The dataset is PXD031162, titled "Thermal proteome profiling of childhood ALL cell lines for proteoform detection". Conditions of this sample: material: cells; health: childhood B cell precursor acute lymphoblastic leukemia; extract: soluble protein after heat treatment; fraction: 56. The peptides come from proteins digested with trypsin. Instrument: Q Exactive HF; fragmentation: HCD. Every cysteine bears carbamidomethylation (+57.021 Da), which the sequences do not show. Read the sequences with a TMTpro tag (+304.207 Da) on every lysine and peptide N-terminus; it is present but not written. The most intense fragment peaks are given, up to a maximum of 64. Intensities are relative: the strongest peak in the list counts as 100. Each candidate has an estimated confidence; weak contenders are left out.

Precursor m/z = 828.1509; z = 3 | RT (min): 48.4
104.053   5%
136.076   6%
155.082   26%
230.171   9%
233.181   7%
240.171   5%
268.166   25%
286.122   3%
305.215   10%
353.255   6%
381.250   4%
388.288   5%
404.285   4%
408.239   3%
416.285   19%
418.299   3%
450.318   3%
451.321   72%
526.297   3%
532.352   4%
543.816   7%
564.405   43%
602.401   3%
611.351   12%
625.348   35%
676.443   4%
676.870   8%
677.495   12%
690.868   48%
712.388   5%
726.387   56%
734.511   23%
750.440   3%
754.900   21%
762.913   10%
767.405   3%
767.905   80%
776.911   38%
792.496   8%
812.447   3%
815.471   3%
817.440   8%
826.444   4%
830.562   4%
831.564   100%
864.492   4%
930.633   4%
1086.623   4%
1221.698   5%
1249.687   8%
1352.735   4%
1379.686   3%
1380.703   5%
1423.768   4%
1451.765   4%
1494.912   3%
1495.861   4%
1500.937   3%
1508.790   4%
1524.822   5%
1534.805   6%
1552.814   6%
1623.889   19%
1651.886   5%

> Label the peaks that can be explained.
mz,ion
451.321,y(1)
564.405,y(2)
677.495,y(3)
734.511,y(4)
831.564,y(5)
416.285,y(5)^2
930.633,y(6)
532.352,b(2)
815.471,b(5)
408.239,b(5)^2
1086.623,b(8)
543.816,b(8)^2
1249.687,b(9)
625.348,b(9)^2
690.868,b(10)^2
1451.765,b(11)
726.387,b(11)^2
1552.814,b(12)
776.911,b(12)^2
1651.886,b(13)
826.444,b(13)^2
1534.805,b(12)-H2O
767.905,b(12)-H2O^2
817.440,b(13)-H2O^2
1221.698,a(9)
1423.768,a(11)
1524.822,a(12)
1623.889,a(13)
155.082,int PG
268.166,int PGL
381.250,int PGLL
104.053,imm M
136.076,imm Y
305.215,tag ion

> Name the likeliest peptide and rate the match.
1) ARPGEITGYMATVPGLLK - secure